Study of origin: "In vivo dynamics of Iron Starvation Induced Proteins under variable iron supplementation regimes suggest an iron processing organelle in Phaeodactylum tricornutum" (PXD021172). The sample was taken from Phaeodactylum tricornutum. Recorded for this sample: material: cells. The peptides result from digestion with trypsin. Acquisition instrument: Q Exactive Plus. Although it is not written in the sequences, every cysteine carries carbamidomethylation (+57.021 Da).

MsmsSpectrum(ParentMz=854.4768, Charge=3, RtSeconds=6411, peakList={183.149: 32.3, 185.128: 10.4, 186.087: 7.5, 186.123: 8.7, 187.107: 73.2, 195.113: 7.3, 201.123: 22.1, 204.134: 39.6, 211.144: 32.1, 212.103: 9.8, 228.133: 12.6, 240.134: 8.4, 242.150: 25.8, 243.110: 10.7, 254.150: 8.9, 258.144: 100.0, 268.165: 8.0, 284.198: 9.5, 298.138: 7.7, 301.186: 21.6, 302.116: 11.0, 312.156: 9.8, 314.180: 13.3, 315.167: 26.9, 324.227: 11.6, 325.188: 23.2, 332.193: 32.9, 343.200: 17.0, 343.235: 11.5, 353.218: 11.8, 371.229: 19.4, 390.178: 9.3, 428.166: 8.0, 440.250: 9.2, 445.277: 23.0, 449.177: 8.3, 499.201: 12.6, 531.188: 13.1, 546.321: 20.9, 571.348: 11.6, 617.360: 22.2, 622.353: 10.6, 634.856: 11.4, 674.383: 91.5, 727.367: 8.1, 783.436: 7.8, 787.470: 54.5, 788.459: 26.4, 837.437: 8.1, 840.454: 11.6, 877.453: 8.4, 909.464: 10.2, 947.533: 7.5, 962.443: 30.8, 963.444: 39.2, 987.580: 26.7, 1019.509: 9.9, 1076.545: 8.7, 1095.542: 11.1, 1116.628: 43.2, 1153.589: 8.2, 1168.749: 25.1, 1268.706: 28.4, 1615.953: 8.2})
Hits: {"SVAISTVAAFIATNVESLLGATLQGK": "99%"}
Mods: none
Bonds covered: 12 of 25
Protein match: Uncharacterized protein (PHATRDRAFT_10054, B7FSH9)
Location: 201-226
Organism: Phaeodactylum tricornutum
Observed mass: 2560.409 Da
Fragment ions: y2 at 204.134, y3 at 332.193, y4 at 445.277, y5 at 546.321, y6 at 617.360, y7 at 674.383, y8 at 787.470, y10 at 987.580, y11 at 1116.628, b2 at 187.107, b3 at 258.144, b4 at 371.229, y2-H2O at 186.123, y3-H2O at 314.180, y3-NH3 at 315.167, b3-H2O at 240.134, b4-H2O at 353.218, b5-H2O at 440.250, a4 at 343.235, int. AI at 185.128, int. QG at 186.087, int. IS at 201.123, int. LQ at 242.150, int. VAI at 284.198, int. TLQ-H2O at 325.188, int. TLQ at 343.200